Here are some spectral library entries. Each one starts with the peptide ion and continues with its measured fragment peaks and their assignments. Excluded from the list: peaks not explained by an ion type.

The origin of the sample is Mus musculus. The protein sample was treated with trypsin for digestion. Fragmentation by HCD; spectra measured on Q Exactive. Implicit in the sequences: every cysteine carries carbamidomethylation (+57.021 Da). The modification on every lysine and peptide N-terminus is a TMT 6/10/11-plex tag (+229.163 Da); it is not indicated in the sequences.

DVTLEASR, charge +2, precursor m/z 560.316
102.056 28 imm. E
112.087 19 imm. R-NH3
158.093 47 y1-NH3
175.119 100 y1
230.171 82 whole tag
243.134 14 int. LE
245.125 22 y2-NH3
316.164 15 y3-NH3
333.188 64 y3
345.198 85 b1
416.272 20 a2
444.266 33 b2
527.303 22 b3-H2O
545.314 61 b3
551.308 13 prec-H2O++
551.811 14 prec-H2O++ isotope
640.387 12 b4-H2O
658.398 46 b4
775.432 48 y7
787.441 58 b5
858.478 15 b6
Estimated probability: 0.99

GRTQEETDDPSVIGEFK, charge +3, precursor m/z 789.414
102.055 3 imm. E
167.082 5 int. PS-H2O
185.092 5 int. PS
230.170 25 whole tag
266.150 4 int. PSV-H2O
284.161 3 int. PSV
376.276 23 y1
401.225 6 b5++
465.746 8 b6++
516.272 4 b7++
523.345 27 y2
564.779 4 b8-H2O++
573.784 44 b8++
622.291 13 b9-H2O++
631.297 100 b9++
652.387 7 y3
655.373 5 b4-NH3
679.824 4 b10++
709.408 42 y4
714.334 10 b11-H2O++
723.339 9 b11++
784.419 5 b5-NH3
822.493 20 y5
913.459 3 b6-NH3
921.561 4 y6
1008.592 3 y7
1105.647 10 y8
1146.561 4 b8
1261.587 9 b9
Estimated probability: 0.99

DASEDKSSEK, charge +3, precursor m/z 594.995
230.170 100 whole tag
244.154 21 y2-H2O++
345.198 44 b1
376.276 32 y1
518.825 61 y5++
592.351 13 y3
632.308 13 b4
679.381 15 y4
719.893 21 y9++
747.336 39 b5
Estimated probability: 0.99

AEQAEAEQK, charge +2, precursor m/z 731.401
230.170 100 whole tag
273.213 18 a1
301.208 28 b1
376.276 26 y1
402.256 15 a2
430.251 36 b2
487.306 6 y2-NH3
504.335 25 y2
530.313 9 a3
558.309 26 b3
601.351 7 a4
629.346 19 b4
633.377 11 y3
704.414 19 y4
722.892 11 prec-NH3++
758.389 25 b5
829.427 12 b6
833.457 11 y5
904.495 10 y6
958.468 15 b7
1015.526 6 y7-NH3
1032.554 5 y7
1086.527 6 b8
1087.528 6 b8 isotope
1161.597 6 y8
Estimated probability: 0.99